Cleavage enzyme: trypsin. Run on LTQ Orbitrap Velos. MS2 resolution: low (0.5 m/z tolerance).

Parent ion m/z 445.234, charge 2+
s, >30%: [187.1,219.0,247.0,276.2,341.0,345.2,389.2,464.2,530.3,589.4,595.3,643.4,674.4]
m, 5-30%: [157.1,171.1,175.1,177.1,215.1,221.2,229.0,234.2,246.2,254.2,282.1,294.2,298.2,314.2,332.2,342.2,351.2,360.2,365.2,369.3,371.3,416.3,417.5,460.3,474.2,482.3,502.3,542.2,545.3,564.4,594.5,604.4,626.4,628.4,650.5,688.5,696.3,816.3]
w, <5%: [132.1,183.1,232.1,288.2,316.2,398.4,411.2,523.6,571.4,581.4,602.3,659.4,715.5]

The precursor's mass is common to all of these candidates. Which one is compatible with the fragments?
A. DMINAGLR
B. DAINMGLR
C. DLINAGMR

Answer: A (DMINAGLR). Matches (b and y ions) = 12 for A, 7 for B and 4 for C.

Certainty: 99%
Peak identities: 175.1 is y1 +R, 288.2 is y2 +L, 345.2 is y3 +G, 416.3 is y4 +A, 530.3 is y5 +N, 643.4 is y6 +I, 247.0 is b2 +DM, 360.2 is b3 +I, 474.2 is b4 +N, 545.3 is b5 +A, 602.3 is b6 +G, 157.1 is y1-H2O, 626.4 is y6-NH3, 229.0 is b2-H2O, 219.0 is a2, 332.2 is a3, 417.5 is y4 isotope